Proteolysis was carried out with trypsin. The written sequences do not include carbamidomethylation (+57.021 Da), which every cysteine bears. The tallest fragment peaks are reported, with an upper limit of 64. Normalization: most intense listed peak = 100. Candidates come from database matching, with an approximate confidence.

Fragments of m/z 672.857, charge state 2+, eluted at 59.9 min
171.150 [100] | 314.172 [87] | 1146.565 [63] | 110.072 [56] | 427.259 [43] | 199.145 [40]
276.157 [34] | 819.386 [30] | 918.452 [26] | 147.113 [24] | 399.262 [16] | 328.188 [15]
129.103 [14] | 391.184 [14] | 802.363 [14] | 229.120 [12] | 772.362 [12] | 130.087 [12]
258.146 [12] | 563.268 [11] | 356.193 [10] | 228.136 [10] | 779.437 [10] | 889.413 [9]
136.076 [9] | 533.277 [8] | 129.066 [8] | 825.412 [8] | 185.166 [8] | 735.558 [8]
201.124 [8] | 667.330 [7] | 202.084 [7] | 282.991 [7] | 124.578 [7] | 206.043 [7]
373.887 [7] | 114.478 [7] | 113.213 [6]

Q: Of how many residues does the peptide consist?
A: The peptide is 12 residues long.

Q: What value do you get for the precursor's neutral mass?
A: The expression (m/z − 1.00728) × 2 evaluates to 1343.699 Da.

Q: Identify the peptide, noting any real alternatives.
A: VVDLVQQATN(deam)EK
Posterior probability: 99%

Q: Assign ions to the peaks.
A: 129.103 is y1-H2O, 130.087 is y1-NH3, 147.113 is y1, 171.150 is a2, 199.145 is b2, 201.124 is int DL-CO, 228.136 is int VQ, 229.120 is int DL, 258.146 is y2-H2O, 276.157 is y2, 314.172 is b3, 328.188 is int VDL, 356.193 is int VQQ, 391.184 is y3, 399.262 is a4, 427.259 is b4, 563.268 is y5, 802.363 is y7-NH3, 819.386 is y7, 918.452 is y8, 1146.565 is y10